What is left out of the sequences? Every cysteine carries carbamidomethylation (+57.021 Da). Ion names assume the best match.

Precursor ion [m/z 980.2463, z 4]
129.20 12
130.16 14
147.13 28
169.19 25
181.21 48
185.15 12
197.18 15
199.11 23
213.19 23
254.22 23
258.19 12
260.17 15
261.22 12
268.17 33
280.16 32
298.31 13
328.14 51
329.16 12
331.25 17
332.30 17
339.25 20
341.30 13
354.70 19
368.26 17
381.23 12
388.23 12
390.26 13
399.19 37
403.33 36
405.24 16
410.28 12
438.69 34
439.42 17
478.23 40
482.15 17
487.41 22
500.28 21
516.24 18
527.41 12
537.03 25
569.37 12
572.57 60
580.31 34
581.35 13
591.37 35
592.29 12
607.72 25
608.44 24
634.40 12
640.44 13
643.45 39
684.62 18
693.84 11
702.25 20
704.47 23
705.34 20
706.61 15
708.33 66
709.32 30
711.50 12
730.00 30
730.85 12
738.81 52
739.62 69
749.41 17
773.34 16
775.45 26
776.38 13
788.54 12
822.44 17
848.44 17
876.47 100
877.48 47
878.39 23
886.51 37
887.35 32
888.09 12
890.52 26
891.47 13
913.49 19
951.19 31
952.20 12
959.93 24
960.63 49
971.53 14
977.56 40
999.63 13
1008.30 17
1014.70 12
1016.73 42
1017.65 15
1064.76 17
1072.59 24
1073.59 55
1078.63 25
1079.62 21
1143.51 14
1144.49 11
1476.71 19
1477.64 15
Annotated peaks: 147.13: y1 +K; 260.17: y2 +I; 331.25: y3 +A; 478.23: y4 +M[+15.9949]; 591.37: y5 +I; 704.47: y6 +I; 775.45: y7 +A; 388.23: y7++; 890.52: y8 +D; 977.56: y9 +S; 1078.63: y10 +T; 1476.71: y14; 738.81: y14++; 788.54: y15++ +V; 254.22: b2 +RP; 368.26: b3 +N; 580.31: b5 +PD; 708.33: b6 +Q; 354.70: b6++; 403.33: b7++ +P; 876.47: b8 +A; 438.69: b8++; 487.41: b9++ +P; 1072.59: b10 +V; 537.03: b10++; 1143.51: b11 +A; 572.57: b11++; 643.45: b13++ +AA; 693.84: b14++ +T; 886.51: b17++ +QQE; 959.93: b18++ +M[+15.9949]; 1016.73: b19++ +I; 130.16: y1-NH3; 951.19: b18-H2O++; 848.44: a8; 129.20: a1 or y1-H2O; 581.35: b5 isotope; 592.29: y5 isotope; 709.32: b6 isotope; 776.38: y7 isotope; 877.48: b8 isotope; 891.47: y8 isotope; 1079.62: y10 isotope; 1144.49: b11 isotope; 1477.64: y14 isotope
Best hit: RPNPDQPAPVAAATQQEM[+15.9949]ILPTVPDDATSDAIIM[+15.9949]AIK, probability 0.99
PTMs: oxidation on M18 and oxidation on M34
Elemental formula: C168H277N45O58S2
Precursor error: +0.3 ppm
Intensity explained: 52%
Bond coverage: 26 of 36
Source protein: Uncharacterized protein (SPN3US_0039, G5DED2)
Residues: 14-50
Precursor neutral mass: 3916.956 Da
Residues the ladder does not order: R1-P2, P4-D5, Q15-E17, L20-T22, P24-A27

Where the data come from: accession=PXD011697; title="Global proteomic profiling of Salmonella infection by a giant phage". The sample analysed here came from Salmonella phage SPN3US. Sample details: material: cells; medium: M9CA medium with glucose. Digestion: trypsin. Acquired on Orbitrap Fusion Lumos. Low-resolution MS/MS; allow 0.5 m/z on fragment masses.